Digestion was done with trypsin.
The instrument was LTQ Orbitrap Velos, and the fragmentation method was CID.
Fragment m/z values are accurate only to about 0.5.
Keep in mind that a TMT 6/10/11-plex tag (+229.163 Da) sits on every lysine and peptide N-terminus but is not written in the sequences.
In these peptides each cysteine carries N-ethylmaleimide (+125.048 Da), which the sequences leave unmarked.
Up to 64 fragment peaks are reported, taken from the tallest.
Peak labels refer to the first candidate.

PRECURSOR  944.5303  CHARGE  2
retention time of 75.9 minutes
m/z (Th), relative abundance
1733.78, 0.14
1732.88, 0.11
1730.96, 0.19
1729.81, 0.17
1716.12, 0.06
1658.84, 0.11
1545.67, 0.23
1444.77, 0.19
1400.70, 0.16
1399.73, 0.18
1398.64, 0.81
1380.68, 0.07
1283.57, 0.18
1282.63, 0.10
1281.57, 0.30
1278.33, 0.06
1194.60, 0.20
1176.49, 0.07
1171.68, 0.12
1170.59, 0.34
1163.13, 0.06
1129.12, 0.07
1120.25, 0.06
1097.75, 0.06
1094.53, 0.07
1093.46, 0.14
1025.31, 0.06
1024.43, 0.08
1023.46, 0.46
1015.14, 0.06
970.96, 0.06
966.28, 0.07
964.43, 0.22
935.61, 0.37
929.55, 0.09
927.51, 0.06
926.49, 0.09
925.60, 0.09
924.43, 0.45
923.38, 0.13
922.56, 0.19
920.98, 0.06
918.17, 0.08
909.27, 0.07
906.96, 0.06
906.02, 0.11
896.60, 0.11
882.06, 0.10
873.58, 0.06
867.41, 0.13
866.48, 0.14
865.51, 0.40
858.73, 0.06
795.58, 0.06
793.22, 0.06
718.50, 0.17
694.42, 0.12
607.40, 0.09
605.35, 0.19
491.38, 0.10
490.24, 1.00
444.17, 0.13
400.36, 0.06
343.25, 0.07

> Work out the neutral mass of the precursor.
Multiplying (m/z − 1.00728) by 2 gives a neutral mass of 1887.046 Da.

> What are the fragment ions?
[(490.24, "y3 +GGK"), (605.35, "y4 +D"), (718.50, "y5 +L"), (865.51, "y6 +F"), (964.43, "y7 +V"), (1093.46, "y8 +E"), (1194.60, "y9 +T"), (1281.57, "y10 +S"), (1444.77, "y11 +Y"), (1545.67, "y12 +T"), (343.25, "b1 +L"), (444.17, "b2 +T"), (607.40, "b3 +Y"), (694.42, "b4 +S"), (795.58, "b5 +T"), (924.43, "b6 +E"), (1023.46, "b7 +V"), (1170.59, "b8 +F"), (1283.57, "b9 +L"), (1398.64, "b10 +D"), (1176.49, "y9-H2O"), (1380.68, "b10-H2O"), (935.61, "precursor-H2O++"), (491.38, "y3 13C"), (866.48, "y6 13C"), (925.60, "b6 13C"), (1024.43, "b7 13C"), (1094.53, "y8 13C"), (1171.68, "b8 13C"), (1282.63, "y10 13C"), (1399.73, "b10 13C")]

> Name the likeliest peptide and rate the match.
LTYSTEVFLDGGK
Confidence: high, 99%